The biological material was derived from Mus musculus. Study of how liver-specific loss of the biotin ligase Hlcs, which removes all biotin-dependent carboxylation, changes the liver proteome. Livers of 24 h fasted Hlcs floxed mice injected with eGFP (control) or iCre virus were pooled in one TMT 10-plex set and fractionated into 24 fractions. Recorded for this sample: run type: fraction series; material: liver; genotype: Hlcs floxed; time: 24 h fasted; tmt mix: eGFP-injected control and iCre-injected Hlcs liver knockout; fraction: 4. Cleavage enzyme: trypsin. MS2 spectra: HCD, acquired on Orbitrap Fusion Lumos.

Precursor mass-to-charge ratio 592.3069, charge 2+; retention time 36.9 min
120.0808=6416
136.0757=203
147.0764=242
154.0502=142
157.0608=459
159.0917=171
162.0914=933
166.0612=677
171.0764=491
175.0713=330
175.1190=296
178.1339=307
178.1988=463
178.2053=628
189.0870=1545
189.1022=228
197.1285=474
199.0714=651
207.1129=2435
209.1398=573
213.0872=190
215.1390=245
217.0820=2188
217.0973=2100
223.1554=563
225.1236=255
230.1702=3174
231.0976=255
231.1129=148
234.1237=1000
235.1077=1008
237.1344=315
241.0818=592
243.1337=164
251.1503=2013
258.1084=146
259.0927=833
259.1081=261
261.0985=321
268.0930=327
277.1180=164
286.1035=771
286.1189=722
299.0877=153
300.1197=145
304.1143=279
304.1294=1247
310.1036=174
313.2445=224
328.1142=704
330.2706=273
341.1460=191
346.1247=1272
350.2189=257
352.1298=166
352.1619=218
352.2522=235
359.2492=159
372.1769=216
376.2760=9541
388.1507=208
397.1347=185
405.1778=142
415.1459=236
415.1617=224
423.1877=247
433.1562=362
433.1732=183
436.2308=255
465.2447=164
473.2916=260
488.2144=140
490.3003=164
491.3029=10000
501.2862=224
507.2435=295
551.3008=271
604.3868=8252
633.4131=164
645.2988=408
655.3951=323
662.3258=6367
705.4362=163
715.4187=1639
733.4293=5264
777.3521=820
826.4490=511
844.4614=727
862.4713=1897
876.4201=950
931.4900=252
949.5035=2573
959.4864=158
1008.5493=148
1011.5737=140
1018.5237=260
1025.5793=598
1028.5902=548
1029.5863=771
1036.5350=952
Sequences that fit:
1. FSSEELDK[TMT6plex] - 0.99
Formula: C49[13C]4H83N10[15N]O19
Error: +1.8 ppm
Explained intensity: 71%
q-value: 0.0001
From protein: Alpha-2-macroglobulin receptor-associated protein (Lrpap1, P55302)
Location: 167-174
Neutral mass: 1182.599 Da
Residues the ladder does not order: none
Assigned peaks:
  491.3029 y2
  376.2760 y1
  604.3868 y3
  120.0808 imm(F)
  733.4293 y4
  230.1702 cleaved tag
  949.5035 y6
  207.1129 a2
  217.0820 SE internal
  217.0973 b2-H2O
  862.4713 y5
  715.4187 y4-H2O
  189.0870 SE-CO internal
  346.1247 SEE internal
  304.1294 b3-H2O
  235.1077 b2
  1036.5350 y7
  259.0927 EE internal
  286.1035 SSE-H2O internal
  844.4614 y5-H2O
  328.1142 SEE-H2O internal
  199.0714 SE-H2O internal
  241.0818 EE-H2O internal
  157.0608 SS-H2O internal
  433.1562 SSEE internal
  175.0713 SS internal
  304.1143 SSE internal
  1018.5237 y7-H2O
  473.2916 y2-H2O
  225.1236 EL-H2O internal
  231.0976 EE-CO internal
  931.4900 y6-H2O
  215.1390 EL-CO internal
  147.0764 SS-CO internal
  372.1769 EEL internal
  433.1732 b4-H2O
  243.1337 EL internal
  359.2492 y1-NH3